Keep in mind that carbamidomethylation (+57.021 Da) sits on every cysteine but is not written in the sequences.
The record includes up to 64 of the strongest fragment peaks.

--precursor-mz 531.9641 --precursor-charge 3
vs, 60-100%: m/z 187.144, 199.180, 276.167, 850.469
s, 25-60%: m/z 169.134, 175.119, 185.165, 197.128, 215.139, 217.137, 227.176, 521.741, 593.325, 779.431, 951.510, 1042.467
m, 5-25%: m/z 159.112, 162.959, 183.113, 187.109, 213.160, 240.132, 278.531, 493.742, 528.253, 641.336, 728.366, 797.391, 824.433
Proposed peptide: LIVIIGPCSIHDTR
Reliability: confident, 99%
Calculated monoisotopic mass: 1592.8708 Da
Mass error: -0.2 ppm
Matched intensity: 38%
Bond coverage: 7 of 13
Protein: Phospho-2-dehydro-3-deoxyheptonate aldolase (aroG, Q1LPQ1)
Species: Cupriavidus metallidurans
Order not shown by the fragments: V3-I5, G6-C8, H11-D12
What each peak is: a2 (199.180); y2 (276.167); b2 (227.176); y1 (175.119); y9^2+ (521.741); y9 (1042.467); y6 (728.366); y5 (641.336); y4 (528.253)
Probably co-isolated: ITASVFDALK (2+), giving b2 (215.139); y5 (593.325); y7 (779.431); y8 (850.469); y9 (951.510)

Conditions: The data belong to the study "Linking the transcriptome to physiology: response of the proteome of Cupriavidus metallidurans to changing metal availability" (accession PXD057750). Source species: Cupriavidus metallidurans CH34. enzyme=trypsin. Precursors were fragmented using HCD; instrument: Orbitrap Exploris 480.